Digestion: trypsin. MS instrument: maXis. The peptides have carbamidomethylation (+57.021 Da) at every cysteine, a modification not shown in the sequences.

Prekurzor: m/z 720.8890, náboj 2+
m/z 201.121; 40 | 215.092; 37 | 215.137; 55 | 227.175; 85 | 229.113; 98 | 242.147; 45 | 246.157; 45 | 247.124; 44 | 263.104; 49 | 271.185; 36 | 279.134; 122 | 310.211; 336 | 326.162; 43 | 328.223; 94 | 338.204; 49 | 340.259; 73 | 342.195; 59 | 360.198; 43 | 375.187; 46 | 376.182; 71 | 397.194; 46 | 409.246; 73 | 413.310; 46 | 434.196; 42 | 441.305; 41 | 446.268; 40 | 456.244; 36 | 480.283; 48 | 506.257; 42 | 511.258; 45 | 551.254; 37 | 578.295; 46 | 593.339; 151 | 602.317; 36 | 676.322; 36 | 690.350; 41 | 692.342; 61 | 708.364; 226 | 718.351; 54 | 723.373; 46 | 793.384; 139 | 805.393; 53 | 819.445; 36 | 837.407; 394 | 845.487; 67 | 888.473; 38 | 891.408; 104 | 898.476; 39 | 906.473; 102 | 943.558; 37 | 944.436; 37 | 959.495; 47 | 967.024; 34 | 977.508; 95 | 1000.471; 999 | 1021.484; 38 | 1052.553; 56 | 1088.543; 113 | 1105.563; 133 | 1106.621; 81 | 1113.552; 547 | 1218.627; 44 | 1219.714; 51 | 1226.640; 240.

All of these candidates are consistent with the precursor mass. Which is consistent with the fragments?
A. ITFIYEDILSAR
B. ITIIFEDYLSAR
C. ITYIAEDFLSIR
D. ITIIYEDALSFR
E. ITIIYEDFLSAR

Select E (ITIIYEDFLSAR).

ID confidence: 99%
Identified fragments: y2 246.157, y4 446.268, y5 593.339, y6 708.364, y7 837.407, y8 1000.471, y9 1113.552, y10 1226.640, b2 215.137, b3 328.223, b4 441.305, y6-H2O 690.350, b3-H2O 310.211, a4 413.310, internal-LS 201.121, internal-II 227.175, internal-DF 263.104